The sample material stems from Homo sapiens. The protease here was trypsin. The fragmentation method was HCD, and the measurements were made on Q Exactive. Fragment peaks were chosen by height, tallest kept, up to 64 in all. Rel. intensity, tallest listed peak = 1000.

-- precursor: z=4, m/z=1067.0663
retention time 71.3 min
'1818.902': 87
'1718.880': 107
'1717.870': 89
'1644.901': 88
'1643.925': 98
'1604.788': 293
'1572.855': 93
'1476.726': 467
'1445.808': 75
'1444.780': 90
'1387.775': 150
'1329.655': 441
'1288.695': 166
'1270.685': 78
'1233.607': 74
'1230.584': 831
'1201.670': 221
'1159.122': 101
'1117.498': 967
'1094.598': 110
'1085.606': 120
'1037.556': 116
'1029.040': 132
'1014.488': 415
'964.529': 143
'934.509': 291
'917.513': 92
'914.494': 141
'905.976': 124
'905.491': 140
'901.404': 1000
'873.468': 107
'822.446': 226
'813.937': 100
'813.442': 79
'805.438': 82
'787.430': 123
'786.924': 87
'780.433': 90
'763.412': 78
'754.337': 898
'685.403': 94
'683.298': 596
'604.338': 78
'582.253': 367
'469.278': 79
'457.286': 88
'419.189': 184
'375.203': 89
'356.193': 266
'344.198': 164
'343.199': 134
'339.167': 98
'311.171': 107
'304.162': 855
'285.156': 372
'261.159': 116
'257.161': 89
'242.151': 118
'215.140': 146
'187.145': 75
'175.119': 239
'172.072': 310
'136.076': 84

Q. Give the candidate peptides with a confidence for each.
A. GNLALNTLHPAVSVGQATTVEIFLTLQFVLCIFATYDER, 99%

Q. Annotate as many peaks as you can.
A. 901.40 is y7; 1117.50 is y9; 754.34 is y6; 304.16 is y2; 1230.58 is y10; 683.30 is y5; 1476.73 is y12; 1329.66 is y11; 1014.49 is y8; 285.16 is b3; 582.25 is y4; 172.07 is b2; 1604.79 is y13; 934.51 is b9; 356.19 is b4; 175.12 is y1; 822.45 is b17²⁺; 1201.67 is b12; 419.19 is y3; 1288.70 is b13; 1387.78 is b14; 215.14 is int(TL); 964.53 is b20-NH3²⁺; 914.49 is b19-H2O²⁺; 343.20 is int(TLQ); 1029.04 is b21-NH3²⁺; 787.43 is b16²⁺ isotope; 242.15 is int(LQ); 261.16 is int(IF); 1037.56 is b21²⁺; 1718.88 is y14 isotope; 1159.12 is b23-NH3²⁺; 813.94 is b17-NH3²⁺; 339.17 is b4-NH3; 1572.86 is b16; 1444.78 is b15; 780.43 is b8-NH3; 1717.87 is y14; 375.20 is int(QFV); 257.16 is a3; 786.92 is b16²⁺; 1818.90 is y15; 136.08 is immonium Y; 813.44 is b17-H2O²⁺; 469.28 is b5; 1270.69 is b13-H2O; 187.15 is int(TL-CO)

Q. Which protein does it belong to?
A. Lens fiber major intrinsic protein (MIP, P30301), residues 114 to 152.